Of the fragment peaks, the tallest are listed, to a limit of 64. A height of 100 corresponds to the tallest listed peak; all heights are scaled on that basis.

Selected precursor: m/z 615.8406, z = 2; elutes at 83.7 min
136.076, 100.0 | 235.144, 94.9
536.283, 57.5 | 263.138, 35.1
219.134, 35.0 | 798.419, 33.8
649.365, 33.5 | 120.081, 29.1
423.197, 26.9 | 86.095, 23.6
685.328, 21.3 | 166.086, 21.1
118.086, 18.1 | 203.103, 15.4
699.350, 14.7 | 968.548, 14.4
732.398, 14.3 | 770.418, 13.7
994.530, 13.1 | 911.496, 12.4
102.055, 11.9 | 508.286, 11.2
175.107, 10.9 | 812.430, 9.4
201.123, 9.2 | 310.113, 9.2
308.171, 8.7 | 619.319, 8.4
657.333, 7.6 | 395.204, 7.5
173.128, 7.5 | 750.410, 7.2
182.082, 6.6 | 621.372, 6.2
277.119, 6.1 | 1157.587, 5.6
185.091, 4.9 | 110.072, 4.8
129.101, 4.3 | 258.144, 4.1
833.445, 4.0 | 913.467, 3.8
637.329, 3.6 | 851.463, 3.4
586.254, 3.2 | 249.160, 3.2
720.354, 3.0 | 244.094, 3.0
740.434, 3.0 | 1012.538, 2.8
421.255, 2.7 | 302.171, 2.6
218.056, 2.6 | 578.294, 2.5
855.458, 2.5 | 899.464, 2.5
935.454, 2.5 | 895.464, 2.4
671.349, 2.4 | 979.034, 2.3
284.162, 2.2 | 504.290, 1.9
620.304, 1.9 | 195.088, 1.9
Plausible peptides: {"VYLDGHLITTV": 0.99}
Mods: none; Error: +0.9 ppm; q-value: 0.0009; Observed mass: 1229.667 Da
Assignments: 86.095 is immonium L/I; 110.072 is immonium H; 118.086 is y1; 136.076 is immonium Y; 175.107 is int(TT-CO); 185.091 is int(TT-H2O); 195.088 is int(GH); 201.123 is y2-H2O; 203.103 is int(TT); 219.134 is y2; 235.144 is a2; 263.138 is b2; 302.171 is y3-H2O; 308.171 is int(GHL); 310.113 is int(DGH); 421.255 is int(GHLI); 423.197 is int(LDGH); 657.333 is a6; 685.328 is b6; 740.434 is y7; 770.418 is a7; 798.419 is b7; 855.458 is y8; 911.496 is b8; 968.548 is y9; 994.530 is b9-H2O; 1012.538 is b9

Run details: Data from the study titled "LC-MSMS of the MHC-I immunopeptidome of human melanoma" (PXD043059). Organism of origin: Homo sapiens. Sample details: extract: MHC class I immunoprecipitated peptides. The samples were not digested with a protease. Acquisition was done on orbitrap.